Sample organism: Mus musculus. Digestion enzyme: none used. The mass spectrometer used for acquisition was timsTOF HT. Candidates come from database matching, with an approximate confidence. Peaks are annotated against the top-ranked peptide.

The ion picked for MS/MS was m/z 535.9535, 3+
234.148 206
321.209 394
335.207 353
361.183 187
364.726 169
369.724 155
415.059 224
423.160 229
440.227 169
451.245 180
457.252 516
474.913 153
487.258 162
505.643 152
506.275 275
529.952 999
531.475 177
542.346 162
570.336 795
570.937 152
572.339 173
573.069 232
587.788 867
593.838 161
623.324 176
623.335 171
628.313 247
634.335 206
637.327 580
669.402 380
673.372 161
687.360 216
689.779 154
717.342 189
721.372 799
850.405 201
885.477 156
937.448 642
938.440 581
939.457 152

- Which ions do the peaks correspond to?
  234.148 -> y2+, 335.207 -> b6++, 361.183 -> y7++, 440.227 -> b4-NH3+, 457.252 -> b4+, 529.952 -> parent-H2O+++, 570.336 -> b5+, 587.788 -> b11++, 628.313 -> b12-H2O++, 634.335 -> y6+, 637.327 -> b12++, 669.402 -> b6+, 721.372 -> y7+, 850.405 -> y8+, 885.477 -> b8+, 937.448 -> y9+

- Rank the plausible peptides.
  RDGKLVSESSDVVSK
Certainty: high, 99%